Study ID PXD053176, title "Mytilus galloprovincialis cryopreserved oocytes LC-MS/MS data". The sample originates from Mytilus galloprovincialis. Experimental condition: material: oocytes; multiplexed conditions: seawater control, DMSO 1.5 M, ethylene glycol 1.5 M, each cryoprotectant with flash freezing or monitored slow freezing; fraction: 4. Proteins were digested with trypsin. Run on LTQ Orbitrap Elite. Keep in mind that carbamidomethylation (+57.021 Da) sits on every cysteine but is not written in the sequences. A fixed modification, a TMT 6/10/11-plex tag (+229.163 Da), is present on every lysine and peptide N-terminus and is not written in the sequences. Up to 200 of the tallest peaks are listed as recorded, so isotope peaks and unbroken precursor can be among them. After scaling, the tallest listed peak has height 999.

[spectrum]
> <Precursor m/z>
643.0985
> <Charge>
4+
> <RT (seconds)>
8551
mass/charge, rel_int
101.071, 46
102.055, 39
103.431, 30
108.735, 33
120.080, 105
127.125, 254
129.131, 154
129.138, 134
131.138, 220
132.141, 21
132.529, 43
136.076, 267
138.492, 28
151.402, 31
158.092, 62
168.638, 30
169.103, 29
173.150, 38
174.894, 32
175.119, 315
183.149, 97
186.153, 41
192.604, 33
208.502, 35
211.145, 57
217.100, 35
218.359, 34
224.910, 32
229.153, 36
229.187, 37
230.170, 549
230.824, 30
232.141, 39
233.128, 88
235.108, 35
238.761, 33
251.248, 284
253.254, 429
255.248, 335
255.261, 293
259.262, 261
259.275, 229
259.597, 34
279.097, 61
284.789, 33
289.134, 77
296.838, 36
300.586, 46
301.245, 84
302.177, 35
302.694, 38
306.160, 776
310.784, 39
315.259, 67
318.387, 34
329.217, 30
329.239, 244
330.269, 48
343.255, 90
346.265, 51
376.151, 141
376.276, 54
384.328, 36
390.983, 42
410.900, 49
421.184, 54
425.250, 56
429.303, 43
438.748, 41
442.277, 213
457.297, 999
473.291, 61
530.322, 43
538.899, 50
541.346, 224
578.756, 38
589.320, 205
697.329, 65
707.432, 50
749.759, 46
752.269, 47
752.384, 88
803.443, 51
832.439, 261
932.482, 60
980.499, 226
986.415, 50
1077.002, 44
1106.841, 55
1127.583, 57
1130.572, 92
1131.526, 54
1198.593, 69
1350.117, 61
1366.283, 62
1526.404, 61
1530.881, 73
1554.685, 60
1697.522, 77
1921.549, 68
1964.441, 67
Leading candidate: VQPYDAYDKVEFDVPIGR - 99%
Formula: C113[13C]8H183N25[15N]2O34
Precursor error: +0.7 ppm
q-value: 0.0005
Source protein: Complex I-49kD (MGAL_10B067506, A0A8B6F6I0)
Position in protein: 311-328
Observed mass: 2568.365 Da
Labelled peaks: immonium Q 101.071, immonium E 102.055, immonium F 120.080, tag reporter 127.125, tag reporter 129.131, tag reporter 129.138, tag reporter 131.138, tag reporter iso1 132.141, immonium Y 136.076, y1-NH3 158.092, y1 175.119, tag ion 230.170, y2 232.141, a1 301.245, b1 329.239, PYD internal 376.151, y4-NH3 425.250, a2 429.303, y4 442.277, b2 457.297, y5 541.346, y7 803.443, b5 832.439, y8 932.482